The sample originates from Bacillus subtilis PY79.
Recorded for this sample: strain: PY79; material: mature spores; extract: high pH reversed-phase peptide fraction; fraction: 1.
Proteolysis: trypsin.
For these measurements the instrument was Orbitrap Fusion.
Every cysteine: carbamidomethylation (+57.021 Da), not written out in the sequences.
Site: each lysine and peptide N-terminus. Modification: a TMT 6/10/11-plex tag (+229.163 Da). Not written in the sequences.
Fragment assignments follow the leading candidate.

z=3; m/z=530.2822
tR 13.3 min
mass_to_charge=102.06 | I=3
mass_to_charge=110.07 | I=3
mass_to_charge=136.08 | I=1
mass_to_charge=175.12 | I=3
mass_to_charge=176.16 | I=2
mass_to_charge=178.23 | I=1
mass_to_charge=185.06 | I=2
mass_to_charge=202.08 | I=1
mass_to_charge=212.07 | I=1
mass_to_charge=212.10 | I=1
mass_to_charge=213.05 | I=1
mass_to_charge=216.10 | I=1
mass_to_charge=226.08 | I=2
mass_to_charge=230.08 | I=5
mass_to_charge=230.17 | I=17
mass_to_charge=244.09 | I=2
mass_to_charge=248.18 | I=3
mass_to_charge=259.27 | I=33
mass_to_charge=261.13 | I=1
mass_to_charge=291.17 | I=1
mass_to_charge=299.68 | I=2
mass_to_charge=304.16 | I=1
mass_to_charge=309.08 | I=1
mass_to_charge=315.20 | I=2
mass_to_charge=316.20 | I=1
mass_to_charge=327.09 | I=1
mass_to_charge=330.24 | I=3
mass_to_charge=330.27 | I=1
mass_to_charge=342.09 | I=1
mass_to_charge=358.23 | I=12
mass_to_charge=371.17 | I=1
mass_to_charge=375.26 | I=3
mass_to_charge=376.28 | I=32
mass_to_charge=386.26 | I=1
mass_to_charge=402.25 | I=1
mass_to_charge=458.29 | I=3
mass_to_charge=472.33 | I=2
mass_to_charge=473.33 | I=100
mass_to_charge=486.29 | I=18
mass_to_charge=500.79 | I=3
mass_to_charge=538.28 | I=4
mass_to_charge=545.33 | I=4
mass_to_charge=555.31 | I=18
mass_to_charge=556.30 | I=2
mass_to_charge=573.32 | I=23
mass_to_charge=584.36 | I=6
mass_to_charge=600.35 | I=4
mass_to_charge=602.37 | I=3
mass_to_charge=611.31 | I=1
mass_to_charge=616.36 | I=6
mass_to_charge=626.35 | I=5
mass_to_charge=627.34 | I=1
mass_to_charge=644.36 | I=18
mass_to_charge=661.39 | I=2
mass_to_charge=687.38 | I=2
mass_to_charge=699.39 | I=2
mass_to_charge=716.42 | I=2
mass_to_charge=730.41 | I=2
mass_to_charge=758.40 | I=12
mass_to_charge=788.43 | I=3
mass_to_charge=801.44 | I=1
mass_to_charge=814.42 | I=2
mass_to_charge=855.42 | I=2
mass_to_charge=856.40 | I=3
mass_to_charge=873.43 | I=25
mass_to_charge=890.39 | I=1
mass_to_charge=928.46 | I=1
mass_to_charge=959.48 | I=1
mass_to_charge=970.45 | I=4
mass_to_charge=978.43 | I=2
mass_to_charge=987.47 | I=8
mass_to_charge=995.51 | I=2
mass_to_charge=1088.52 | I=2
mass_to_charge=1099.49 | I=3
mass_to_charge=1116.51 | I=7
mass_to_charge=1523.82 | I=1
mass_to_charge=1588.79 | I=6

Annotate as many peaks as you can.
Imm-E (102.06) | internal-ND-CO (202.08) | internal-QS (216.10) | internal-NE-H2O (226.08) | internal-ND (230.08) | whole tag (230.17) | internal-NE (244.09) | a1 (330.24) | b1 (358.23) | y1 (376.28) | a2 (458.29) | y2 (473.33) | b2 (486.29) | a3 (545.33) | b3-H2O (555.31) | b3-NH3 (556.30) | b3 (573.32) | y3-H2O (584.36) | y3 (602.37) | a4 (616.36) | b4-H2O (626.35) | b4-NH3 (627.34) | b4 (644.36) | y4-NH3 (699.39) | y4 (716.42) | a5 (730.41) | b5 (758.40) | y5-NH3 (814.42) | b6-H2O (855.42) | b6-NH3 (856.40) | b6 (873.43) | y6-NH3 (928.46) | a7 (959.48) | b7-NH3 (970.45) | b7 (987.47) | a8 (1088.52) | b8-NH3 (1099.49) | b8 (1116.51)

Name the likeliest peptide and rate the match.
QQSANDNEPK 0.99

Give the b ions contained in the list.
b1, b2, b3, b4, b5, b6, b7 and b8.

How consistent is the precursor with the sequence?
The computed m/z is 530.2826; the error is therefore -0.7 ppm.

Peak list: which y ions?
y1, y2, y3 and y4.